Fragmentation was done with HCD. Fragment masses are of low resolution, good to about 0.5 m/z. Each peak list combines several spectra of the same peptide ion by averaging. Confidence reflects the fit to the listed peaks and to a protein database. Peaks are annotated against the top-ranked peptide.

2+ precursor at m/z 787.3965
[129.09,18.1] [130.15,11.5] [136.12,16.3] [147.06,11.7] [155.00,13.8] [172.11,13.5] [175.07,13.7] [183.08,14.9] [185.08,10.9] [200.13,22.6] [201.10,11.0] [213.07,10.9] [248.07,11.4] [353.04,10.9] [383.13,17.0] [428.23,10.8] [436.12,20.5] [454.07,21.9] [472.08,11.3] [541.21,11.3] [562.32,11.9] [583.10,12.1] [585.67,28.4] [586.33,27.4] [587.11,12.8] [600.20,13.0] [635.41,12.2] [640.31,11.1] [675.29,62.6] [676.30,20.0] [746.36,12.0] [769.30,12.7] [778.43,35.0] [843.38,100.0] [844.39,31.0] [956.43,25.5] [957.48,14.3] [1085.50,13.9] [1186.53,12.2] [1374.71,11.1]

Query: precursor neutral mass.
Neutral mass = 2 × (m/z − 1.00728) = 1572.778 Da.

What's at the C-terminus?
Lysine [K].

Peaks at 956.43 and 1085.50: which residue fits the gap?
Subtraction gives 129.07, which matches the residue mass of glutamate (E) (129.04).

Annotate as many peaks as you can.
* 147.06 = y1
* 248.07 = y2
* 675.29 = y6
* 746.36 = y7
* 843.38 = y8
* 956.43 = y9
* 1085.50 = y10
* 1186.53 = y11
* 1374.71 = y13
* 200.13 = b2
* 129.09 = y1-H2O
* 635.41 = y12-H2O++
* 183.08 = b2-NH3
* 472.08 = b5-NH3
* 600.20 = b6-H2O
* 172.11 = a2
* 778.43 = precursor-H2O++
* 676.30 = y6 isotope
* 844.39 = y8 isotope
* 957.48 = y9 isotope

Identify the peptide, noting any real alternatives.
QASTTELPAPSGWTK (almost certain, 99%)

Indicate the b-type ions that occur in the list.
b2.

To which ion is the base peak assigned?
The peak at m/z 843.38 is assigned to y8, which represents the last 8 residues (PAPSGWTK), charge 1+.

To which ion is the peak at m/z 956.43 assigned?
At m/z 956.43: y9, corresponding to the last 9 residues (LPAPSGWTK), charge 1+.